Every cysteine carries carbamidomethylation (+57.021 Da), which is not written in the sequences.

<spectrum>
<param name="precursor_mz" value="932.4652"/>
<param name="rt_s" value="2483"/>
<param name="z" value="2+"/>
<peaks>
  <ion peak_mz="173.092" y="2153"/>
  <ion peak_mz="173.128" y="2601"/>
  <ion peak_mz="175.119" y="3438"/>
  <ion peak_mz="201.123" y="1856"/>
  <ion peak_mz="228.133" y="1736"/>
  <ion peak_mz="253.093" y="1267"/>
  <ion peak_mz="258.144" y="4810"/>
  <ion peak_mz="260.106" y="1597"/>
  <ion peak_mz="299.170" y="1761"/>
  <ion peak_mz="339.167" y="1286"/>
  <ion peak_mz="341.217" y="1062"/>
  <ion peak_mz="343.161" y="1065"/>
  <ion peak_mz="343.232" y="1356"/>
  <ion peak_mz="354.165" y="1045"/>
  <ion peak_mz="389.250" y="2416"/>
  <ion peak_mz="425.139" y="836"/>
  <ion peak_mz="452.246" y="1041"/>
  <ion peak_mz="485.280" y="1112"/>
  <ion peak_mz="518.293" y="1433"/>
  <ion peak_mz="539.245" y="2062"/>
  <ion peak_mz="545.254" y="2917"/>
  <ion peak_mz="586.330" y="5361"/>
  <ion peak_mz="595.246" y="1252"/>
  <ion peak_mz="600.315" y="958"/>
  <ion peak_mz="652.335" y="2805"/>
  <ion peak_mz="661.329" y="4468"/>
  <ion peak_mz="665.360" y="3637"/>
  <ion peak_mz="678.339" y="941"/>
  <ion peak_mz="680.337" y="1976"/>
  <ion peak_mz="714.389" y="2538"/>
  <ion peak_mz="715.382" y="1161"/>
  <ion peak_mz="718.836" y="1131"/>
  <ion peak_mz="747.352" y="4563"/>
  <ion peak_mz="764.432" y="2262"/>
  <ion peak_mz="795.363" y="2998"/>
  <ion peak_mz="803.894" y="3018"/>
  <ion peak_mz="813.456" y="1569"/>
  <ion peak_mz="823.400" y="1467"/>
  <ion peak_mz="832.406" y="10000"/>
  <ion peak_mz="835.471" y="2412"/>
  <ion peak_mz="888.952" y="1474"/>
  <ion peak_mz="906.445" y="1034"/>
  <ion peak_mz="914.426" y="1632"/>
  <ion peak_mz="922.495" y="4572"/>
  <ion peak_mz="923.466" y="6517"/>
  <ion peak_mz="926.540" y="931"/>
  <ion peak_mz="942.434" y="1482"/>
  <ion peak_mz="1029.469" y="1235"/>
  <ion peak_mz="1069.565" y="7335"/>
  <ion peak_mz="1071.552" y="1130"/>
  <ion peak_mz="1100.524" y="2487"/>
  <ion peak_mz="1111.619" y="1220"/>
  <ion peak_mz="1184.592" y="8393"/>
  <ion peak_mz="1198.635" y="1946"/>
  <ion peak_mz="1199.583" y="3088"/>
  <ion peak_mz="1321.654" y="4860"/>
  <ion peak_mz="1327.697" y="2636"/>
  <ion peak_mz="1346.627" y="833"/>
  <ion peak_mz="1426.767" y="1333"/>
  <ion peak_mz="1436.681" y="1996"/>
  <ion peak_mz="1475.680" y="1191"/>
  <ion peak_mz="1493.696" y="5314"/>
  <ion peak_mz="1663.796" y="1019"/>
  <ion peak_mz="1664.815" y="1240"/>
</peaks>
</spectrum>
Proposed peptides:
* SLGLGDHDFSAVFETIR [confident, 99%]
Calculated mass: 1862.9163 Da | Precursor mass error: -0.2 ppm | Bonds covered: 15 of 16 | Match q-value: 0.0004 | Measured neutral mass: 1862.916 Da | Order not shown by the fragments: T15-I16
Peak annotations: a2 at 173.128, y1 at 175.119, b2 at 201.123, GLG internal at 228.133, DH internal at 253.093, b3 at 258.144, LGLG internal at 341.217, GLGD internal at 343.161, y3 at 389.250, GDHD internal at 425.139, y4 at 518.293, y11^2 at 661.329, y5 at 665.360, b7 at 680.337, y12^2 at 718.836, y13^2 at 747.352, y6 at 764.432, b8 at 795.363, y14^2 at 803.894, y15-H2O^2 at 823.400, y15^2 at 832.406, y7 at 835.471, y16^2 at 888.952, y8 at 922.495, prec-H2O^2 at 923.466, b9 at 942.434, b10 at 1029.469, y9 at 1069.565, y10 at 1184.592, y11 at 1321.654, b13 at 1346.627, y12 at 1436.681, b14 at 1475.680, y13 at 1493.696, y15 at 1663.796

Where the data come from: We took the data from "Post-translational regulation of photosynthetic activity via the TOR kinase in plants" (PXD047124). The biological source of the sample is Nicotiana benthamiana. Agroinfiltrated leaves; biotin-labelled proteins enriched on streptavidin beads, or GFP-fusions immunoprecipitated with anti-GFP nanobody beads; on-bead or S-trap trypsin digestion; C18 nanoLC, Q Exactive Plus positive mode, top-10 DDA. The sample: material: leaf; treatment: AZD-8055 (TOR inhibitor); dose: 10 µM. The proteins underwent trypsin digestion. The fragments were produced by HCD.